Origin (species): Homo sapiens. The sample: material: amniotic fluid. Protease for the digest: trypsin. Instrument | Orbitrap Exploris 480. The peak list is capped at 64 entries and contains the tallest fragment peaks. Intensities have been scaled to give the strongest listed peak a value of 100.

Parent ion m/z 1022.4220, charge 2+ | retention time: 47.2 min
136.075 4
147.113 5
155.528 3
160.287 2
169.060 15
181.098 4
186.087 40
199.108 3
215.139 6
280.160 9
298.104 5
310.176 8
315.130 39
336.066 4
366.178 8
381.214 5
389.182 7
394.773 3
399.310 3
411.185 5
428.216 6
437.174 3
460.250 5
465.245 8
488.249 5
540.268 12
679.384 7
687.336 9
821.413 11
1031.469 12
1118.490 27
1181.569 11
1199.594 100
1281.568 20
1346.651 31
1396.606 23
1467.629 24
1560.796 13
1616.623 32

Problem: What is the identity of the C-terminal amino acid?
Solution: Lysine (K)

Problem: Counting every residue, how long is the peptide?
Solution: A total of 17 residues.

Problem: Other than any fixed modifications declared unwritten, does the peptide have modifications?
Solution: Yes, report methylthio (MMTS) blocking on C5.

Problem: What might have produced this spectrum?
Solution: GQELC[+45.9877]ADYSENTFTEYK - near certain, 99%

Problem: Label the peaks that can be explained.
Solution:
mz,ion
136.08,imm. Y
147.11,y1+
169.06,b2-NH3+
186.09,b2+
298.10,b3-NH3+
310.18,y2+
315.13,b3+
336.07,internal C[+45.9877]AD
411.19,b4-NH3+
428.22,b4+
540.27,y4+
687.34,y5+
1031.47,y8+
1118.49,y9+
1281.57,y10+
1396.61,y11+
1467.63,y12+
1616.62,y13+

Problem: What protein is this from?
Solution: Vitamin D-binding protein (GC, P02774), residues 403 to 419 (other genes whose proteins hold it: 1).

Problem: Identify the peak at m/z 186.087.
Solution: m/z 186.087 is due to b2+, that is, the first 2 residues (GQ), charge 1+.

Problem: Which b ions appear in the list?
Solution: b2, b3 and b4.